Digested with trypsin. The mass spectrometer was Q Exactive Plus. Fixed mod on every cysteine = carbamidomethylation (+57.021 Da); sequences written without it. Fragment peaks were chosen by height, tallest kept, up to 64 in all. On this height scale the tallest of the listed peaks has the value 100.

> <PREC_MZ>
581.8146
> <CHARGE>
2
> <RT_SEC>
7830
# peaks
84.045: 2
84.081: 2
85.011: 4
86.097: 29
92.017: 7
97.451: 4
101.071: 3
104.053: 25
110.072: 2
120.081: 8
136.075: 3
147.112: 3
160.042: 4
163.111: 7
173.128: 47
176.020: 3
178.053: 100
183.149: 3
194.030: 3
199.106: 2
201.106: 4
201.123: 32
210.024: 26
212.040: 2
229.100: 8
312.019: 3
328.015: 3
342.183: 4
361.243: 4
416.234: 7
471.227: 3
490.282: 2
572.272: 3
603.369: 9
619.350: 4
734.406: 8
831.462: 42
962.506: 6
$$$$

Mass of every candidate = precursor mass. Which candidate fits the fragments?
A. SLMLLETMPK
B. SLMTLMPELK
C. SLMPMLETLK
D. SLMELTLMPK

SLMPMLETLK, listed as C. Matching the b and y ions to the spectrum gives 5 for A, 5 for B, 9 for C and 5 for D.

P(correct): 0.99
Peak annotations: 84.045 E-18 immonium, 84.081 K-17 immonium, 86.097 L/I immonium, 104.053 M immonium, 147.112 y1, 173.128 a2, 201.106 int(MP-28), 201.123 b2, 229.100 int(MP), 342.183 int(LMP), 361.243 y3, 416.234 y7^2, 471.227 int(PMLE), 490.282 y4, 572.272 int(PMLET), 603.369 y5, 734.406 y6, 831.462 y7, 962.506 y8